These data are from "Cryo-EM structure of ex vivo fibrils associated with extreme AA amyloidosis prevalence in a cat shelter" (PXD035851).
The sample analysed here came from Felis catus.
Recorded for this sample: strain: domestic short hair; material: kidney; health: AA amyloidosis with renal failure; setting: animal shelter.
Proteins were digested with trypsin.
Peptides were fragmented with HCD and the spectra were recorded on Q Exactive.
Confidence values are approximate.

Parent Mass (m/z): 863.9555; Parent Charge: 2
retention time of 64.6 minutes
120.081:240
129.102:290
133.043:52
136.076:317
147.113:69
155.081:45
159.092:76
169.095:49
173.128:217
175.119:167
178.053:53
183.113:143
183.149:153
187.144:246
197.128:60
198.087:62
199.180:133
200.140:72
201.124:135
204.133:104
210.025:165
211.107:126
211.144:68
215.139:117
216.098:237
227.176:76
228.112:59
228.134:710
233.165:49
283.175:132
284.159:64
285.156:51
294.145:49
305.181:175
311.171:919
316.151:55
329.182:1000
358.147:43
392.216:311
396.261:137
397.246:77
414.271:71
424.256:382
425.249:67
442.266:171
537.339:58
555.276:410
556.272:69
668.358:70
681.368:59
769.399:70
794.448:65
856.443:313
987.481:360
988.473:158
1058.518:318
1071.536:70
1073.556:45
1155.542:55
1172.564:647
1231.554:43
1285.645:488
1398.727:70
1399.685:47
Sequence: LNTILNAMSTIYSTGK
Assignment confidence: 0.99
Also possible: none in contention
PTMs: none
Molecular formula: C75H127N19O25S
Theoretical neutral mass: 1725.8971 Da
Error: -0.4 ppm
Share of listed intensity explained: 74%
Backbone bonds with an ion: 13 of 15
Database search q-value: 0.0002
Order not fixed by the main ion series: L1-N2, S9-T10
Ion assignments:
120.081:240 (none)
129.102:290 (y1-H2O)
133.043:52 (none)
136.076:317 (imm Y)
147.113:69 (y1)
155.081:45 (none)
159.092:76 (none)
169.095:49 (none)
173.128:217 (none)
175.119:167 (none)
178.053:53 (none)
183.113:143 (none)
183.149:153 (none)
187.144:246 (TI-CO internal)
197.128:60 (TI-H2O internal)
198.087:62 (NT-H2O internal)
199.180:133 (IL-CO internal)
200.140:72 (a2)
201.124:135 (none)
204.133:104 (y2)
210.025:165 (none)
211.107:126 (b2-NH3)
211.144:68 (none)
215.139:117 (TI internal)
216.098:237 (NT internal)
227.176:76 (IL internal)
228.112:59 (none)
228.134:710 (b2)
233.165:49 (none)
283.175:132 (none)
284.159:64 (none)
285.156:51 (none)
294.145:49 (none)
305.181:175 (y3)
311.171:919 (b3-H2O)
316.151:55 (none)
329.182:1000 (b3)
358.147:43 (none)
392.216:311 (y4)
396.261:137 (none)
397.246:77 (none)
414.271:71 (a4)
424.256:382 (b4-H2O)
425.249:67 (none)
442.266:171 (b4)
537.339:58 (b5-H2O)
555.276:410 (y5)
556.272:69 (none)
668.358:70 (y6)
681.368:59 (none)
769.399:70 (none)
794.448:65 (none)
856.443:313 (y8)
987.481:360 (y9)
988.473:158 (none)
1058.518:318 (y10)
1071.536:70 (none)
1073.556:45 (none)
1155.542:55 (y11-NH3)
1172.564:647 (y11)
1231.554:43 (none)
1285.645:488 (y12)
1398.727:70 (y13)
1399.685:47 (none)